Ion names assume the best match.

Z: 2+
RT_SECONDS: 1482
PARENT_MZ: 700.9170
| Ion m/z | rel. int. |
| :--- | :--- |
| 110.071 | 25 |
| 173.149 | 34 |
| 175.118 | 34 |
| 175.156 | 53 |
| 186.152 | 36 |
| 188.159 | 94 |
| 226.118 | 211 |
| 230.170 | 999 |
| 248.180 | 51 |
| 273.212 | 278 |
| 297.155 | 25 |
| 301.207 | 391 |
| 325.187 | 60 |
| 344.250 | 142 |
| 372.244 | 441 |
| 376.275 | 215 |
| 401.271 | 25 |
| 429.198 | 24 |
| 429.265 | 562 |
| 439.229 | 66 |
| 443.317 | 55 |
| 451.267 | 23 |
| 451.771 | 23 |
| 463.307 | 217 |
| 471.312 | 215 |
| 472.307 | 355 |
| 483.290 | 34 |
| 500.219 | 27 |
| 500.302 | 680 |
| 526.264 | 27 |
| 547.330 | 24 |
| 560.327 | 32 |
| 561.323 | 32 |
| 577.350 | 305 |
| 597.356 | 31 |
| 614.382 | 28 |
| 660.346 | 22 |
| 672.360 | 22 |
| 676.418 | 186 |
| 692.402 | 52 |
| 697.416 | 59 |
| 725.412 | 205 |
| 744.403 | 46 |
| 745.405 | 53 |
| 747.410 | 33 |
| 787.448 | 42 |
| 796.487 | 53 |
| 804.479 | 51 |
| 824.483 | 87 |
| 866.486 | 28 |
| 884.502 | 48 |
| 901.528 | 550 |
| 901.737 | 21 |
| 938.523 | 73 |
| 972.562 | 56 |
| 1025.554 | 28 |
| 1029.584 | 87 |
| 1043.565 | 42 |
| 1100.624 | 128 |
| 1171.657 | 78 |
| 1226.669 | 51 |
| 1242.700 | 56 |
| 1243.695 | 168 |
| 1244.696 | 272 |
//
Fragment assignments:
ion	m/z
cleaved tag	230.170
b(4)	500.302
b(3)	429.265
y(6)	901.528
b(2)	372.244
b(1)	301.207
a(4)	472.307
y(3)	577.350
a(1)	273.212
y(2)	463.307
y(1)	376.275
int(PQ)	226.118
b(6)	725.412
y(4)	676.418
a(2)	344.250
y(9)	1100.624
y(8)	1029.584
b(7)	824.483
b(8)	938.523
int(PQVN)	439.229
int(PQV)	325.187
a(6)	697.416
y(7)	972.562
a(7)	796.487
parent-NH3^2+	692.402
y(5)	804.479
y(6)-NH3	884.502
y(5)-NH3	787.448
y(3)-NH3	560.327
b(5)	597.356
b(9)	1025.554
int(PQVNS)	526.264
a(3)	401.271
int(APQ)	297.155
y(6)^2+ isotope	451.771
y(6)^2+	451.267
Likeliest peptide: [TMT6plex]-AAGAPQVNSK[TMT6plex]
Chance of being right: 0.99
Other candidates: n/a
Intensity explained: 80%
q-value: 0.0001
Protein: Neurabin-2 (Ppp1r9b, Q6R891)
Residues: 233-242
Protein's organism: Mus musculus
Precursor neutral mass: 1399.819 Da

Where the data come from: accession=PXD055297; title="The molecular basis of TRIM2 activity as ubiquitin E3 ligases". The study's record names Homo sapiens and Mus musculus. The sample: method: TMT isobaric labelling, high pH reversed-phase fractionation, nanoLC-MS/MS DDA; fraction: fraction 11. Proteins were proteolysed with trypsin. Precursor fragmentation: HCD.